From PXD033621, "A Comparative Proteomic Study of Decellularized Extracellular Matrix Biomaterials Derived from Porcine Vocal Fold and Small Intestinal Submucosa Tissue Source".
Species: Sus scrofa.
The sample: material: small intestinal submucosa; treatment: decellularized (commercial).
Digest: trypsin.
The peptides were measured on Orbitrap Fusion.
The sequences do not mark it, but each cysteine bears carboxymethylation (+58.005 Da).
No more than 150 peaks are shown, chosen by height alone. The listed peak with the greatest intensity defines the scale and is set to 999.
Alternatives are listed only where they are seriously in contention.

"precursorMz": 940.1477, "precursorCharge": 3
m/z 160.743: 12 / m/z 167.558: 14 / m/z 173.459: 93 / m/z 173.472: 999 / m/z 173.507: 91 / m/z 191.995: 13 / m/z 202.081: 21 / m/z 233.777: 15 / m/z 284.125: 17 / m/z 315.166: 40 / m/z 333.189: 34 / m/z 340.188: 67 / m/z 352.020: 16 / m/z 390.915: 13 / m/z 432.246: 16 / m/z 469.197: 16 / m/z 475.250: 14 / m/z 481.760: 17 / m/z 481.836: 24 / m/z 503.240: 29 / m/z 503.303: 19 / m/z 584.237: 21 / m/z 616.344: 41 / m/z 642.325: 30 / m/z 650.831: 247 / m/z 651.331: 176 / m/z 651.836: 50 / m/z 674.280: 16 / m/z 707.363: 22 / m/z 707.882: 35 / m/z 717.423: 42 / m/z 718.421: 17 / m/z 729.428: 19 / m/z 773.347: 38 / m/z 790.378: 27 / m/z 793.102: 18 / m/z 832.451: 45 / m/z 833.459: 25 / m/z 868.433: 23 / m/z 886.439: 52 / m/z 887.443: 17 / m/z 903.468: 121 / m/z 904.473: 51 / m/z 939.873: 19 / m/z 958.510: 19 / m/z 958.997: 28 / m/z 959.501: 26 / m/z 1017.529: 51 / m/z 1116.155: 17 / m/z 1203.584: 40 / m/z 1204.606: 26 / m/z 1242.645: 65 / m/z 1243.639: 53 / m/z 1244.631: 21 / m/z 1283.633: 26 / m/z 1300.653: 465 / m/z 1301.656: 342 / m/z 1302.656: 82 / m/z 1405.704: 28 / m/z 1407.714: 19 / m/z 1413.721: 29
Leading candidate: SNLVGM[+31.9898]GVIPLEYLPGENADTLGLTGR (0.75)
Precursor neutral mass: 2817.421 Da
Interpreted peaks:
b2 202.08
int. PGE 284.13
b3 315.17
y3 333.19
int. PLE 340.19
y5 503.30
y13-NH3²⁺ 642.33
y13²⁺ 650.83
y13²⁺ iso1 651.33
y13²⁺ iso2 651.84
b7-NH3 674.28
y14²⁺ 707.36
y7 717.42
y7 iso1 718.42
b8-NH3 773.35
b8 790.38
y8 832.45
y8 iso1 833.46
b9-NH3 886.44
b9-NH3 iso1 887.44
b9 903.47
b9 iso1 904.47
y18²⁺ 958.51
y10 1017.53
y12 1203.58
b12 1242.65
b12 iso1 1243.64
b12 iso2 1244.63
y13-NH3 1283.63
y13 1300.65
y13 iso1 1301.66
y13 iso2 1302.66
b13 1405.70
y14 1413.72